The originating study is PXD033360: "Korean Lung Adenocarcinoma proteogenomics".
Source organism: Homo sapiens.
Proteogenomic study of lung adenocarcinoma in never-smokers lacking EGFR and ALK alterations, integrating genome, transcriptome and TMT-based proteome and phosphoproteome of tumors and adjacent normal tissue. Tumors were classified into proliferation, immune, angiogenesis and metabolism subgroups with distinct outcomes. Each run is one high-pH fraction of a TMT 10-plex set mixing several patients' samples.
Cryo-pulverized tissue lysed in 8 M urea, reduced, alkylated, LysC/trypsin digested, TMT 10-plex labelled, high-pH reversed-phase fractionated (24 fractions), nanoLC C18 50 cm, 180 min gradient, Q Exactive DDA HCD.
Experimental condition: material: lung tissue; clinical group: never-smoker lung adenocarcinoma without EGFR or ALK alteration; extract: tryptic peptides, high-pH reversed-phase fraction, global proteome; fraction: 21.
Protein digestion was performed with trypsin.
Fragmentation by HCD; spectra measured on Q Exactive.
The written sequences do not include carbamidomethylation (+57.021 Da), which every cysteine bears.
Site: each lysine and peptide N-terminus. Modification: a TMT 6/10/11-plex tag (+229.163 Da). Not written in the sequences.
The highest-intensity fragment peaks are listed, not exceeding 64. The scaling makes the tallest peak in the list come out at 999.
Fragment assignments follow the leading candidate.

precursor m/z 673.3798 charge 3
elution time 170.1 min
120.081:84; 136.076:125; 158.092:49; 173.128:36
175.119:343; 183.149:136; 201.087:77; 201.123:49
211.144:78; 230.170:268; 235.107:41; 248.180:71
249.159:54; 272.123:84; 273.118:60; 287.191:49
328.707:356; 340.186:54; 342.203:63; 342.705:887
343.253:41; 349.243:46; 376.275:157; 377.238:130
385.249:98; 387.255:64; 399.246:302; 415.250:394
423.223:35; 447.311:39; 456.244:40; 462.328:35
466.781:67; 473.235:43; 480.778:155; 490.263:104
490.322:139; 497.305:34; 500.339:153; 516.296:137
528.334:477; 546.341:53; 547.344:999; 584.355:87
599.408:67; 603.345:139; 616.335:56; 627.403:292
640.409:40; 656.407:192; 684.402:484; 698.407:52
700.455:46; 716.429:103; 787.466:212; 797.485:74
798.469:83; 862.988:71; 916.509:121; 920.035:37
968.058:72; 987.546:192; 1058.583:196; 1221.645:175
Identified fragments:
- 547.34: b3
- 342.71: b4²⁺
- 684.40: b4
- 175.12: y1
- 399.25: b5²⁺
- 230.17: intact tag
- 787.47: y7
- 1058.58: y10
- 987.55: y9
- 656.41: a4
- 1221.65: y11
- 480.78: b6²⁺
- 603.35: y5
- 490.32: b2
- 516.30: b7²⁺
- 377.24: b1
- 136.08: Imm-Y
- 916.51: y8
- 490.26: y4
- 716.43: y6
- 120.08: Imm-F
- 272.12: int(AAE)
- 201.09: int(AE)
- 797.49: b5
- 273.12: y2-NH3
- 616.34: b9²⁺
- 201.12: int(IS)
- 158.09: y1-NH3
- 349.24: a1
- 473.24: y4-NH3
- 235.11: int(YA)
- 173.13: int(IS-CO)
- 462.33: a2
Match: FLGHLYAAEALISLDR
Reliability: 99%
PTMs: only the fixed ones | Elemental formula: C91[13C]4H149N22[15N]O25 | Theoretical neutral mass: 2017.1200 Da | Error: -1.2 ppm | Explained intensity: 65% | Bond coverage: 13 of 15 | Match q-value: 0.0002 | Source protein: CCR4-NOT transcription complex subunit 10 (CNOT10, Q9H9A5) | Residues: 571-586